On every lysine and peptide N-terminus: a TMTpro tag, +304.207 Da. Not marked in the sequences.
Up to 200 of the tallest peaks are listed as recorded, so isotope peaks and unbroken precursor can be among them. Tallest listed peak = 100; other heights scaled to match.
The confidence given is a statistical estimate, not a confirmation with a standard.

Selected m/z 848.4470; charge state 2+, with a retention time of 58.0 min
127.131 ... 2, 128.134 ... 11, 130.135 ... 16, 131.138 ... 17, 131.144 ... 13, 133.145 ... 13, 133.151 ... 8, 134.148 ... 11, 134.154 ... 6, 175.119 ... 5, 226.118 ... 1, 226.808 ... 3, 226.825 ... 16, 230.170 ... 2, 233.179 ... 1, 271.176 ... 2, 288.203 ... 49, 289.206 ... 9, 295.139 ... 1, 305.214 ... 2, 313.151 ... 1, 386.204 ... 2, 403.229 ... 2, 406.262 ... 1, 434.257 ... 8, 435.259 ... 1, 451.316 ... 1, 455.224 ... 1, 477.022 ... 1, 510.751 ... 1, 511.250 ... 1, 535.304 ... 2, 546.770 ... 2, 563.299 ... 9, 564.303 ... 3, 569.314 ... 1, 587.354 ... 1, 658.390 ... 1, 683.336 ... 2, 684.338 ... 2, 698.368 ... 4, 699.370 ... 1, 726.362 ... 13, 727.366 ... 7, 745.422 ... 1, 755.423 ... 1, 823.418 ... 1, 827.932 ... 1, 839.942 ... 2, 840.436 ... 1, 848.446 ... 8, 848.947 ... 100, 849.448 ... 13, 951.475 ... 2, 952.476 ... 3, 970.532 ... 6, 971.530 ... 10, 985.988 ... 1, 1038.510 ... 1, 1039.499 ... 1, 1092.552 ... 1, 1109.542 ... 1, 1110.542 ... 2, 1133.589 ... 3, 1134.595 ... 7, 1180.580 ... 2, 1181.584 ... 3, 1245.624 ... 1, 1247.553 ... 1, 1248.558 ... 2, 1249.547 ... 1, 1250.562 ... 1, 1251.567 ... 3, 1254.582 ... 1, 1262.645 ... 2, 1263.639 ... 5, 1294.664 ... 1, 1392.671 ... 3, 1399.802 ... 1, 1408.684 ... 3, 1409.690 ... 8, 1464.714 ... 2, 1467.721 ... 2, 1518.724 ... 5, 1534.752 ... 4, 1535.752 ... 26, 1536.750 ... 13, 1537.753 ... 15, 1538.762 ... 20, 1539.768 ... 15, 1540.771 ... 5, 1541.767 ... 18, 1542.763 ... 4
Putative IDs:
1) EEYPQSAAIDLR [almost certain]
Modified residues: only the fixed ones
Chemical formula: C68[13C]7H119N17[15N]2O25
Precursor error: -0.3 ppm
Matched intensity: 44%
Residues the ladder does not order: none
Ions assigned:
ion	m/z
reporter ion	127.131
reporter ion	128.134
reporter ion	130.135
reporter ion	131.138
reporter ion	131.144
reporter ion	133.145
reporter ion	133.151
reporter ion	134.148
reporter ion	134.154
y1	175.119
PQ internal	226.118
y2-NH3	271.176
y2	288.203
y2 isotope	289.206
PQS-H2O internal	295.139
tag ion	305.214
PQS internal	313.151
y3-NH3	386.204
y3	403.229
a1	406.262
b1	434.257
b1 isotope	435.259
PQSAA internal	455.224
a2	535.304
b2	563.299
b2 isotope	564.303
y5	587.354
y6	658.390
a3	698.368
a3 isotope	699.370
b3	726.362
b3 isotope	727.366
y7	745.422
b4	823.418
precursor-NH3(2+)	839.942
precursor-NH3(2+) isotope	840.436
precursor(2+)	848.446
b5	951.475
y9	970.532
b6	1038.510
b7	1109.542
y10	1133.589
b8	1180.580
b8 isotope	1181.584
y11-NH3	1245.624
y11	1262.645
b10	1408.684

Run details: The digesting enzyme was trypsin. Mass spectrometer: Orbitrap Fusion Lumos.